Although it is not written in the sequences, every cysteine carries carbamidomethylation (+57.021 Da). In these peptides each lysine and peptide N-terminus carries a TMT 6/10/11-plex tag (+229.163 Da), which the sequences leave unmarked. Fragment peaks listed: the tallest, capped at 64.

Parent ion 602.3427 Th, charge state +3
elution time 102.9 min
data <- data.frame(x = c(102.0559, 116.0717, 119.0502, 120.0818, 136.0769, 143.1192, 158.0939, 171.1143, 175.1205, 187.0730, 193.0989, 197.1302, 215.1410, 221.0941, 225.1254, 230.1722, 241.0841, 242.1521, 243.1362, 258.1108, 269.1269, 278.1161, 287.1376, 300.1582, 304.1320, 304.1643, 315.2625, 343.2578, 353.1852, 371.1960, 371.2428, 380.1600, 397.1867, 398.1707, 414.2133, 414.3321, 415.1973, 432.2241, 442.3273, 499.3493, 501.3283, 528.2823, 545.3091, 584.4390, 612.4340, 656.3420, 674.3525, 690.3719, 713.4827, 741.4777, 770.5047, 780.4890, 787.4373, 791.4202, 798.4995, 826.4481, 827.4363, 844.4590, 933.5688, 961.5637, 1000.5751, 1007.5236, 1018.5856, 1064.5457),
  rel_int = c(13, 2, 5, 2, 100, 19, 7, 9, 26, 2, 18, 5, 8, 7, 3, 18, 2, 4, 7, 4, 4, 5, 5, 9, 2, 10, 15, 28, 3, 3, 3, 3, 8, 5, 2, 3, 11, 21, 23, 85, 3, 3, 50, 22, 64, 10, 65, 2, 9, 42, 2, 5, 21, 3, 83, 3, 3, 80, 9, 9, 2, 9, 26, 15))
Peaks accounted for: 175.1205 [y1], 304.1643 [y2], 432.2241 [y3], 545.3091 [y4], 674.3525 [y5], 787.4373 [y6], 844.4590 [y7], 1007.5236 [y8], 1064.5457 [y9], 343.2578 [b1], 442.3273 [b2], 499.3493 [b3], 612.4340 [b4], 741.4777 [b5], 798.4995 [b6], 961.5637 [b7], 1018.5856 [b8], 158.0939 [y1-NH3], 287.1376 [y2-NH3], 414.2133 [y3-H2O], 415.1973 [y3-NH3], 528.2823 [y4-NH3], 656.3420 [y5-H2O], 826.4481 [y7-H2O], 827.4363 [y7-NH3], 780.4890 [b6-H2O], 1000.5751 [b8-H2O], 315.2625 [a1], 414.3321 [a2], 584.4390 [a4], 713.4827 [a5], 770.5047 [a6], 933.5688 [a7], 143.1192 [int GL-CO], 171.1143 [int GL], 187.0730 [int EG], 193.0989 [int GY-CO], 215.1410 [int LE-CO], 221.0941 [int GY], 225.1254 [int LE-H2O], 242.1521 [int IQ], 243.1362 [int LE], 258.1108 [int QE], 278.1161 [int GYG], 300.1582 [int GLE], 353.1852 [int EIQ-H2O], 371.1960 [int EIQ], 102.0559 [imm(E)], 136.0769 [imm(Y)], 230.1722 [tag ion]
Matches:
* IVGLEGYGLEIQER (prob. 99%)
Modified residues: only the fixed ones | Chemical formula: C78[13C]4H134N19[15N]O25 | Calculated mass: 1803.9934 Da | Matched intensity: 95% | Cleavages seen: 13 of 13 | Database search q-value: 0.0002 | Protein's organism: Desulfitobacterium hafniense | Order taken from the database: none

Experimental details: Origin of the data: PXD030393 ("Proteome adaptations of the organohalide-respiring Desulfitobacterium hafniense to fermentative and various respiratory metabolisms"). Sample from Desulfitobacterium hafniense DCB-2. The sample was digested using trypsin. Instrument: Orbitrap Fusion Lumos (fragmentation by HCD).